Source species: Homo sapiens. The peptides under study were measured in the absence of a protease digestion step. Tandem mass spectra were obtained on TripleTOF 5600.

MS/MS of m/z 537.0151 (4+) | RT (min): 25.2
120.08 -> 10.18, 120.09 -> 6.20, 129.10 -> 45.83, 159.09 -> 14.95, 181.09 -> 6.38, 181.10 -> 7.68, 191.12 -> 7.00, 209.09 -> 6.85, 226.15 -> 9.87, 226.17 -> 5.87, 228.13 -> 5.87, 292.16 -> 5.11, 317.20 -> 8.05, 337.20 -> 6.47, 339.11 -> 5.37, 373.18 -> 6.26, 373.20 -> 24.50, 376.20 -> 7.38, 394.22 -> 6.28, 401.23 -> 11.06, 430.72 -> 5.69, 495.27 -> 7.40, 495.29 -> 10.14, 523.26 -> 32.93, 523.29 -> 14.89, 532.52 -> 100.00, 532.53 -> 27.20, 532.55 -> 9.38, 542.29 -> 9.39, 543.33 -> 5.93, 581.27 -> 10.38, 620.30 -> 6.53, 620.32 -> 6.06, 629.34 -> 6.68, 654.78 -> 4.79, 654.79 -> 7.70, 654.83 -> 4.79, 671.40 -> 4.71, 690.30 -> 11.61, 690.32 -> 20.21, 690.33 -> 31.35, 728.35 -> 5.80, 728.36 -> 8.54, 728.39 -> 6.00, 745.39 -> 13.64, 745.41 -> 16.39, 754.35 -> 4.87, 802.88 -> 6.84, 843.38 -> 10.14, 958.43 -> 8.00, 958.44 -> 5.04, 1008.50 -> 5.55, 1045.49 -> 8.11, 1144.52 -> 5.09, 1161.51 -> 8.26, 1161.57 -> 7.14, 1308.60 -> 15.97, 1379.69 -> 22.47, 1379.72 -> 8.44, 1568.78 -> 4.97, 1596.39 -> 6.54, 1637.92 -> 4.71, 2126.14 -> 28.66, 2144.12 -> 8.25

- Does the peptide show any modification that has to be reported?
  No, none to report.

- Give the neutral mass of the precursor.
  The value is 2144.031 Da, the product of (m/z − 1.00728) and 4.

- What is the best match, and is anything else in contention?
  EPKWPKAFWDDWMRRP
Estimated confidence: 99%
Not ruled out: none in contention

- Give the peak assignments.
  532.52 is prec-H2O⁴⁺, 523.26 is b4-H2O, 373.20 is y5²⁺, 1379.69 is y10, 690.32 is y10²⁺, 1308.60 is y9, 159.09 is Imm-W, 745.39 is y5, 581.27 is y8²⁺, 120.08 is Imm-F, 843.38 is y6-NH3, 226.15 is int. PK, 542.29 is y4-NH3, 728.36 is y5-NH3, 1161.51 is y8, 958.43 is y7-NH3, 654.79 is y9²⁺, 209.09 is b2-H2O, 802.88 is y12²⁺, 337.20 is b3-H2O, 620.32 is b5-H2O, 430.72 is y6²⁺, 1008.50 is y15²⁺, 1144.52 is y8-NH3, 1568.78 is b12-H2O, 754.35 is y11²⁺

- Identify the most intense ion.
  The ion at m/z 532.52 is prec-H2O⁴⁺, corresponding to the whole peptide after loss of water.

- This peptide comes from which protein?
  Alpha-1,3-mannosyl-glycoprotein 2-beta-N-acetylglucosaminyltransferase (MGAT1, P26572), residues 280 to 295.

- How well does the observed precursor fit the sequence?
  By calculation the m/z is 537.0176, which means an error of -4.7 ppm.

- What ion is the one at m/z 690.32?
  The m/z 690.32 peak is y10²⁺, meaning the last 10 residues (AFWDDWMRRP), charge 2+.